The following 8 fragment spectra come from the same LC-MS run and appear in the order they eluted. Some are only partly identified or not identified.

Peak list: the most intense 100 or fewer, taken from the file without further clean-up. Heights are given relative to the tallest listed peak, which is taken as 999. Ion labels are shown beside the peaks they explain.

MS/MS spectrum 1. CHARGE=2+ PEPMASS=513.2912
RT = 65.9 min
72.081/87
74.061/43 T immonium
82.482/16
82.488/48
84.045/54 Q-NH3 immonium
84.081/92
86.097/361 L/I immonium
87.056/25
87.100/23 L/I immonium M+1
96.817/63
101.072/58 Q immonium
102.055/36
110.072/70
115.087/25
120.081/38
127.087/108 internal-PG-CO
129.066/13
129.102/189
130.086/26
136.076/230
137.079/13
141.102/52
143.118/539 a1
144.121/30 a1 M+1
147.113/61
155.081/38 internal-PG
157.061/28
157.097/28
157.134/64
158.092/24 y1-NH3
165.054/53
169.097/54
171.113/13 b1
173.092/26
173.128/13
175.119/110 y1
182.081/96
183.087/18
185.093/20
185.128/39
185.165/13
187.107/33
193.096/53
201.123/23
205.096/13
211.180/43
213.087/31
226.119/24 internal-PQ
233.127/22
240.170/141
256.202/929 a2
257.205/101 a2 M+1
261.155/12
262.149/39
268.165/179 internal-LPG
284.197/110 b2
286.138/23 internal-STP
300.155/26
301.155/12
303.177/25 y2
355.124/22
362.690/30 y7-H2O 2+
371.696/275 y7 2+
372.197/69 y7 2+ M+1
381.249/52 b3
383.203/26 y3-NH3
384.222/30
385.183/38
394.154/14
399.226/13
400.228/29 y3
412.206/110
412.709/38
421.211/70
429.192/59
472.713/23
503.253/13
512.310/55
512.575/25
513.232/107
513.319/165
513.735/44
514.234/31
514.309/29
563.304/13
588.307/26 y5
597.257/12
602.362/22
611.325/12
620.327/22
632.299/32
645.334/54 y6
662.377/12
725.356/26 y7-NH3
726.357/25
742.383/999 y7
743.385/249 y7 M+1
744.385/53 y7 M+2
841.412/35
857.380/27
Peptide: [Carbamidomethyl]-LLPGSTPQR - probable
Modified residues: carbamidomethylation on the N-terminus; Chemical formula: C44H76N14O14; Precursor mass error: +1.3 ppm; Bonds covered: 7 of 8

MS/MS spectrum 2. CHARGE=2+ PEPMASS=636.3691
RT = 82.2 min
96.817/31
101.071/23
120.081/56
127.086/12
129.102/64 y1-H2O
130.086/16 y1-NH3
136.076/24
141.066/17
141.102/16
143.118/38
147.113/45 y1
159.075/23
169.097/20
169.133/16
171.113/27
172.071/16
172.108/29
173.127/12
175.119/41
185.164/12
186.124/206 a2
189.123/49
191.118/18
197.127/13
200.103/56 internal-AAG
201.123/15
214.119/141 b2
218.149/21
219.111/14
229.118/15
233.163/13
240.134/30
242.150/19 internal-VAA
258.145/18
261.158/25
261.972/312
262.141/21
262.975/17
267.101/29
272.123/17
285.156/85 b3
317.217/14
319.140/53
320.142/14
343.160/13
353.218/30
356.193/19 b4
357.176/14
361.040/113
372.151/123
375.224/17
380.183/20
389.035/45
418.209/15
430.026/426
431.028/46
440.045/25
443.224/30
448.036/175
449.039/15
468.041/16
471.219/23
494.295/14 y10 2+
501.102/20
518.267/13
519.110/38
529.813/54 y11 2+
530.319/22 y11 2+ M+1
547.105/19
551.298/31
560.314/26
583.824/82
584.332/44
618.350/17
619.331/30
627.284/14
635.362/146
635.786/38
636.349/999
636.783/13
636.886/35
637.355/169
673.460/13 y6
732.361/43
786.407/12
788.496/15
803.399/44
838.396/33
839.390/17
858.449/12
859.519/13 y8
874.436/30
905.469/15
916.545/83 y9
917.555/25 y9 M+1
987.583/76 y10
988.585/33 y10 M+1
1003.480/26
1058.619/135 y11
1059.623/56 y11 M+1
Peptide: NVAAGAN[Deamidated]AITLKK - confident
Modified residues: deamidation on N7; Chemical formula: C55H98N16O18; Precursor mass error: -0.7 ppm; Bonds covered: 6 of 12

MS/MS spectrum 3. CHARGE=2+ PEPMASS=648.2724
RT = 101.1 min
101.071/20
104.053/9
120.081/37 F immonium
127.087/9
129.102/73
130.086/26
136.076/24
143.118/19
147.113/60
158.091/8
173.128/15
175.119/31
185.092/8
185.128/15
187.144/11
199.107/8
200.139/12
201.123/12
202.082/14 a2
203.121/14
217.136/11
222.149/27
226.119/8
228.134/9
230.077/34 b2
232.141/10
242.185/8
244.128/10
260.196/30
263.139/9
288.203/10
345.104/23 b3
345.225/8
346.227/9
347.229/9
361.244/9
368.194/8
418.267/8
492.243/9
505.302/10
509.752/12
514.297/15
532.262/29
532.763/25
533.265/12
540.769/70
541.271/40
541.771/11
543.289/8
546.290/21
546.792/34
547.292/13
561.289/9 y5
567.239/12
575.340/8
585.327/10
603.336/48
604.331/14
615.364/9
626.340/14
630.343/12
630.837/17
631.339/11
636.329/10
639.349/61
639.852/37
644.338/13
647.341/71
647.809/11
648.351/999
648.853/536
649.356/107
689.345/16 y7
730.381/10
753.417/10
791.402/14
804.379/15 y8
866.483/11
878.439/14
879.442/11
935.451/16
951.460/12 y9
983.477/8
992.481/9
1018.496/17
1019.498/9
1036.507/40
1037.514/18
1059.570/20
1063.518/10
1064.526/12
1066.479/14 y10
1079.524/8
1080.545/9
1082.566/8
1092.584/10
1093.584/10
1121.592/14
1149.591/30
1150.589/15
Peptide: NDDFDGAADKLD - probable
Modified residues: none; Chemical formula: C53H78N14O24; Precursor mass error: -0.8 ppm; Bonds covered: 5 of 11

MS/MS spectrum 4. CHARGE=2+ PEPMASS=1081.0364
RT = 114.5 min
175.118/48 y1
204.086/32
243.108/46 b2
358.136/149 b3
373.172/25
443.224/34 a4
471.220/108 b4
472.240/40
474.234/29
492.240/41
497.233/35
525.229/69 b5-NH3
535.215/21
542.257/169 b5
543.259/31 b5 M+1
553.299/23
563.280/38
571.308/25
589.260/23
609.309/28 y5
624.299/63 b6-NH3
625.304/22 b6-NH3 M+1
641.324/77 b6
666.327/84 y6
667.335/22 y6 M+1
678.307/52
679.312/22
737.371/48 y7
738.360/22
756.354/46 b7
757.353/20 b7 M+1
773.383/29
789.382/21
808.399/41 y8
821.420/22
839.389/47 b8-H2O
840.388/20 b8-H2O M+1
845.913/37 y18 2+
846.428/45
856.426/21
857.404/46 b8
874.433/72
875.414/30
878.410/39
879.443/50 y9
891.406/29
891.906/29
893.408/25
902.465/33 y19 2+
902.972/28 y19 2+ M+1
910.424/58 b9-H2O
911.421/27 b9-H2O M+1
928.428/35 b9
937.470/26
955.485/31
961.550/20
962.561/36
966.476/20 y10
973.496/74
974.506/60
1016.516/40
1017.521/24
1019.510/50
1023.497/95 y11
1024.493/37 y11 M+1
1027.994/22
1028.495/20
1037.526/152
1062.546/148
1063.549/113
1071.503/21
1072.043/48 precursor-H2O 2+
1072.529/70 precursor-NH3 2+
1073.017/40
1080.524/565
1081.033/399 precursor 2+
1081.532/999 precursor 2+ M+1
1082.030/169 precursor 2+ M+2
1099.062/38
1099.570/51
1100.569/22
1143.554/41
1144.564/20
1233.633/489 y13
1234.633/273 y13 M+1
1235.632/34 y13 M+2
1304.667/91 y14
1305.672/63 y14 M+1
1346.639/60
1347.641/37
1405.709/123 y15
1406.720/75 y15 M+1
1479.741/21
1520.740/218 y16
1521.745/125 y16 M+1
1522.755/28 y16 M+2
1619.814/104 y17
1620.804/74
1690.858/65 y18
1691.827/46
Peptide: [Carbamidomethyl]-GQDLAVDTAPIGSAAAGPHAER - likely

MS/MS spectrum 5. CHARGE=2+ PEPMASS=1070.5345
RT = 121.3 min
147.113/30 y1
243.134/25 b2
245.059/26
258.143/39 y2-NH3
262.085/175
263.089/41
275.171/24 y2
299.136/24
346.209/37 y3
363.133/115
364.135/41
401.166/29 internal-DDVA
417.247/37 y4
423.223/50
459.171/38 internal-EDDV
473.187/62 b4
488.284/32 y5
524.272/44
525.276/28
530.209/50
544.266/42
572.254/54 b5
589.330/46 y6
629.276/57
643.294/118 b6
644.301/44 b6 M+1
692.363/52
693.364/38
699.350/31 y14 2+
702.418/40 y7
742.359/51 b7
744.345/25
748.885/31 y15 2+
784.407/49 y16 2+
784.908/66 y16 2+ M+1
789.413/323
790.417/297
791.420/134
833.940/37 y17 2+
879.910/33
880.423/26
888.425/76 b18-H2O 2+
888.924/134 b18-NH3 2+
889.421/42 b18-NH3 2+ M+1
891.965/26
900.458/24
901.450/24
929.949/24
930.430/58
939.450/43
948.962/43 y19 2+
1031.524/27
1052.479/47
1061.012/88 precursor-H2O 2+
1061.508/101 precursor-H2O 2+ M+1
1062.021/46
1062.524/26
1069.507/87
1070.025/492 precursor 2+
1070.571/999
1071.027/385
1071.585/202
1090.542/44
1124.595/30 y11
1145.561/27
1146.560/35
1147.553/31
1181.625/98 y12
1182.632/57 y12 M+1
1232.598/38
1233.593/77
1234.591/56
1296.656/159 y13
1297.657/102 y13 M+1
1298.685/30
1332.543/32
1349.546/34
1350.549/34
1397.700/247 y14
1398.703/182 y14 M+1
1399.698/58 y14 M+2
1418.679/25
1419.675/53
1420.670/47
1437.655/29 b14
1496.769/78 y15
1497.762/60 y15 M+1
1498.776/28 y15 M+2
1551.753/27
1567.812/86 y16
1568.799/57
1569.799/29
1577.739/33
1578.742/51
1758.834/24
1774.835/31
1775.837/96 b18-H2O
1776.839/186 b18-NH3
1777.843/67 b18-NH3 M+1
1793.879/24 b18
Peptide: IEDDVAVTN[Deamidated]GGHEVLTAAAQK as its M+1 isotope - probable
Modified residues: deamidation on N9; Chemical formula: C90H147N25O35; Bonds covered: 15 of 20

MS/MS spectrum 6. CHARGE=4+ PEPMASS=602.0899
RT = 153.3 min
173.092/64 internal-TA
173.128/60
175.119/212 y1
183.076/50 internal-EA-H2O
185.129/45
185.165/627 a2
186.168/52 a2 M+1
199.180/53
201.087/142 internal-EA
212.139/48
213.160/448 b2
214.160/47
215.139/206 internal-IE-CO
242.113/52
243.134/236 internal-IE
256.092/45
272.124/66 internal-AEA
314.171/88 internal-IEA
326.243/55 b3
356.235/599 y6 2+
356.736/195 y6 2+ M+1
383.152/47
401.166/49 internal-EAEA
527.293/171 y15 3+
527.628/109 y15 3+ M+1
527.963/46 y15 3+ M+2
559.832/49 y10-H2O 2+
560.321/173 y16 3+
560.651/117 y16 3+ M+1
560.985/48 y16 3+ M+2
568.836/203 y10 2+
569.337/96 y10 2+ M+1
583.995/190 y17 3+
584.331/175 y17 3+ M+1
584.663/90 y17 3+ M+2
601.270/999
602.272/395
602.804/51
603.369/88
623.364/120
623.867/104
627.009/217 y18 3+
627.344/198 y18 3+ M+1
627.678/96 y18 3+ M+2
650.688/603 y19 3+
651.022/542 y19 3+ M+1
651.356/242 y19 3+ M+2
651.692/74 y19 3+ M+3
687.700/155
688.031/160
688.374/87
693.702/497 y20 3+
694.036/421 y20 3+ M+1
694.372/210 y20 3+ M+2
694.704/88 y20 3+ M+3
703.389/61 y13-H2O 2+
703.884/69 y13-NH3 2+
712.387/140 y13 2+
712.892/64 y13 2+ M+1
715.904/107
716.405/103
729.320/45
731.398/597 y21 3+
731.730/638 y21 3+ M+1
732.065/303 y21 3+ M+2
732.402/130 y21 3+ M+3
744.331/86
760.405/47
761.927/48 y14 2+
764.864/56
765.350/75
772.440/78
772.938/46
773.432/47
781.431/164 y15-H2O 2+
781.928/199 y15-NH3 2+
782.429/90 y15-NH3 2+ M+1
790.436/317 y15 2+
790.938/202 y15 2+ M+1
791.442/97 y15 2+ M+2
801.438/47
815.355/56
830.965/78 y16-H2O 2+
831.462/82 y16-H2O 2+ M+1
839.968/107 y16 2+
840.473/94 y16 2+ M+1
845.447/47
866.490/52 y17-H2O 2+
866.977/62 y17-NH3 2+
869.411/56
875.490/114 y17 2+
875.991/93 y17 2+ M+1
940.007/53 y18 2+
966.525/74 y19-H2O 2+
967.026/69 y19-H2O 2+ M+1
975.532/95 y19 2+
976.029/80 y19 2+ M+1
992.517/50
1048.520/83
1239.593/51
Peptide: LVIEAEAVGVTADGRPDGRPLLR as its M+1 isotope - confident
Modified residues: none; Chemical formula: C104H178N32O33; Bonds covered: 12 of 22

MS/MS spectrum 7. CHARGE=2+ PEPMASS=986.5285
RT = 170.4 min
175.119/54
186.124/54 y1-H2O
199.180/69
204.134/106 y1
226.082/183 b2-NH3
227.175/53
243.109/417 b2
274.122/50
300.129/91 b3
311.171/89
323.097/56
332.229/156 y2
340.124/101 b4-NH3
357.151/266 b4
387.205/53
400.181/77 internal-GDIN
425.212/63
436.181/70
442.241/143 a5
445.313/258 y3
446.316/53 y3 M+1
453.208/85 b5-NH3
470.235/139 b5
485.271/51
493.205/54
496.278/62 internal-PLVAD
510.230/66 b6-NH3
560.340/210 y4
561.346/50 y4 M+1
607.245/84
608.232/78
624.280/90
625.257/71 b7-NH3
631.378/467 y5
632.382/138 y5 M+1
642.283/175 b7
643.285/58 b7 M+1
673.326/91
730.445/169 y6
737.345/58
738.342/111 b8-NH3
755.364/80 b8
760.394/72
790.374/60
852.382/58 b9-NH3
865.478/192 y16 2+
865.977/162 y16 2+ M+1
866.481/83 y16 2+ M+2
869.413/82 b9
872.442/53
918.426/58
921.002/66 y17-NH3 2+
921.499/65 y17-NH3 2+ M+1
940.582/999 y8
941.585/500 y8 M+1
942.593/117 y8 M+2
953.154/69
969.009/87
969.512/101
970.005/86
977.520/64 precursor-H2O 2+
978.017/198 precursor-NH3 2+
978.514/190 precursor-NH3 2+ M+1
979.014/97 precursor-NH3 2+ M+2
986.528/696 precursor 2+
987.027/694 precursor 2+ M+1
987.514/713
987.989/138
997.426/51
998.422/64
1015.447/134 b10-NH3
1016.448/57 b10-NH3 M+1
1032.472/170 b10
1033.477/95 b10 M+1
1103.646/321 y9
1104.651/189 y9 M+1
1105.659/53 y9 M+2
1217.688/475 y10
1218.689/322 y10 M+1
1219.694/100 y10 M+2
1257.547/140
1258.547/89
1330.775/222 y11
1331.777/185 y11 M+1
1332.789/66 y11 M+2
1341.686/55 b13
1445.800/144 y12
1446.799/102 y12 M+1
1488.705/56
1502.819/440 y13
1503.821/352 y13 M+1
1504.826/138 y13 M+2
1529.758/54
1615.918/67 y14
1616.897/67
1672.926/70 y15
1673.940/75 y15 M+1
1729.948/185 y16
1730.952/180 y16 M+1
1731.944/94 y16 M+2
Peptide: NQGGLGDINYPLVADLKK[Carbamidomethyl] - likely; alternatively NQGGLGDINYPLVADLK[Carbamidomethyl]K - unlikely
Same sequence; the site is what is uncertain.

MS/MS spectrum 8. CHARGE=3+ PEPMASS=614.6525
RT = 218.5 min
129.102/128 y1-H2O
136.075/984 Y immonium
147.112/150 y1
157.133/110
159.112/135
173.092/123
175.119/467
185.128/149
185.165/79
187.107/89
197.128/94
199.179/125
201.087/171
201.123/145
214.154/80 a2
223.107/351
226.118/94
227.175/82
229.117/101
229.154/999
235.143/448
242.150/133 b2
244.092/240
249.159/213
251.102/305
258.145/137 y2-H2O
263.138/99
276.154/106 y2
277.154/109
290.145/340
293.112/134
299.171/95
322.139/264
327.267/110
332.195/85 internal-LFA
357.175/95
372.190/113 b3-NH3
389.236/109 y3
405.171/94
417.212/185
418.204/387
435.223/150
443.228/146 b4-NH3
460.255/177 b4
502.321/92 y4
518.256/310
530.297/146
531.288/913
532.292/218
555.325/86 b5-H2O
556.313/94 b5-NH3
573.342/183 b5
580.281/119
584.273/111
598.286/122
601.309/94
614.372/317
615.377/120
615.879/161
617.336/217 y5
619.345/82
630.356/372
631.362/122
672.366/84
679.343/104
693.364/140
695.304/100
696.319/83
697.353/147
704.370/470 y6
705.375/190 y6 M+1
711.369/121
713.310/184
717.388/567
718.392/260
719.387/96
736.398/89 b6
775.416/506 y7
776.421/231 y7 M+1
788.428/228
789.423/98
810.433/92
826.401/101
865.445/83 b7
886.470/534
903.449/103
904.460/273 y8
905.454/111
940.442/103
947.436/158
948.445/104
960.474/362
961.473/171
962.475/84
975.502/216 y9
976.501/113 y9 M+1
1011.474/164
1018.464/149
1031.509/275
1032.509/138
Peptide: QLFAIYEAEASDLIEK as its M+2 isotope - confident
Modified residues: none; Chemical formula: C84H130N18O28; Bonds covered: 13 of 15
Likely interfering peptide: YVSYALLAGDASVLQDR (3+, m/z 614.32): y1 175.119, b2 263.138, y2 290.145, y3 418.204, y4 531.288, b5 584.273, y5 630.356, b6 697.353, y6 717.388, y7 788.428, b7 810.433, y8 903.449, y9 960.474, y10 1031.509

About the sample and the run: The sample: organism: Synechococcus; treatment: uninfected. The digesting enzyme was trypsin. Instrument used: Q Exactive. Fragmentation used: HCD.